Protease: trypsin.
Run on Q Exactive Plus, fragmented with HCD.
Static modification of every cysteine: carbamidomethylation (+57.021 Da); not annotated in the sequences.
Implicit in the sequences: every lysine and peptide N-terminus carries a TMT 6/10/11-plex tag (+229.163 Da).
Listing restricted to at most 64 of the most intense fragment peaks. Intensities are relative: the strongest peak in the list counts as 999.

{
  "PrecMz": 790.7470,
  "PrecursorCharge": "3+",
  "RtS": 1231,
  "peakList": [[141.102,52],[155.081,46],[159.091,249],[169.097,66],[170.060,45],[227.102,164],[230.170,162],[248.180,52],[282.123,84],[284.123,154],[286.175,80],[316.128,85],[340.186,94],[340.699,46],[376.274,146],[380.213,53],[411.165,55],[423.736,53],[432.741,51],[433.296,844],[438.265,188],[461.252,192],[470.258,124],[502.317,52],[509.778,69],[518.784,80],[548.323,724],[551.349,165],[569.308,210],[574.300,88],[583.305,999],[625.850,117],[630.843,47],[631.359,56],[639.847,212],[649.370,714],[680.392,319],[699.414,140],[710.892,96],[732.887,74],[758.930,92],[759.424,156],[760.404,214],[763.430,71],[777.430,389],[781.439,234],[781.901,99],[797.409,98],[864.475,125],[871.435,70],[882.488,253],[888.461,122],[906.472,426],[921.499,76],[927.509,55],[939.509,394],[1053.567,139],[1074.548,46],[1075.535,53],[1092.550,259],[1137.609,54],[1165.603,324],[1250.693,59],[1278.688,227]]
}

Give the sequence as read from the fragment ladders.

The neutral mass calculated from the precursor m/z 790.7470 and charge 3+ is 2369.219 Da.

y series, C-terminal residue first, counted from water plus a proton (19.018):
y1 376.274: +357.256 = K(+229.16)
y2 433.296: +57.022 = G
y3 548.323: +115.027 = a mass that would fit D
y4 649.370: +101.047 = T
y5 777.430: +128.060 = Q
y6 906.472: +129.042 = E
y7 1092.550: +186.078 = W
From the final y ion to the whole peptide (MH+): 1277.68 = an unread stretch

Start at 1.007 (a proton) and follow the b series from the N-terminus:
b2 438.265: +437.258 = a gap that may be A + H, after taking off the terminal +229.16 (this step gives no order)
b3 551.349: +113.084 = L/I
b4 680.392: +129.043 = E
b5 781.439: +101.047 = T
b6 882.488: +101.049 = T
b7 939.509: +57.021 = G
b9 1165.603: +226.094 = a gap that may be E + P (this step gives no order)
b10 1278.688: +113.085 = L/I

What the steps support is {437.258}LETTG{226.094}LWEQT{115.027}GK; they leave the rest open. L is written for L/I.

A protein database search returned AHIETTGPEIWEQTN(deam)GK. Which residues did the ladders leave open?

- (tmt)-AH: calculated 437.259, observed 437.258
- PE: calculated 226.095, observed 226.094
- N(deam): calculated 115.027, observed 115.027
Its calculated mass is 2369.227 Da, and the precursor gives 2369.219.

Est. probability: 0.99
Labelled peaks:
- int(GP), 155.081
- Imm-W, 159.091
- int(PE), 227.102
- intact tag, 230.170
- int(GPE), 284.123
- int(WE), 316.128
- int(PEI), 340.186
- b4(2+), 340.699
- y1, 376.274
- y5-H2O(2+), 380.213
- b6-H2O(2+), 432.741
- y2, 433.296
- b2, 438.265
- b7-H2O(2+), 461.252
- b7(2+), 470.258
- b8-H2O(2+), 509.778
- b8(2+), 518.784
- y3, 548.323
- b3, 551.349
- b9-H2O(2+), 574.300
- b9(2+), 583.305
- b10-H2O(2+), 630.843
- y4-H2O, 631.359
- b10(2+), 639.847
- y4, 649.370
- b4, 680.392
- b11(2+), 732.887
- y5-H2O, 759.424
- y5-NH3, 760.404
- b5-H2O, 763.430
- y5, 777.430
- b5, 781.439
- b12(2+), 797.409
- b6-H2O, 864.475
- b6, 882.488
- y6-H2O, 888.461
- y6, 906.472
- b7-H2O, 921.499
- b7, 939.509
- y7-H2O, 1074.548
- y7, 1092.550
- a9, 1137.609
- b9, 1165.603
- a10, 1250.693
- b10, 1278.688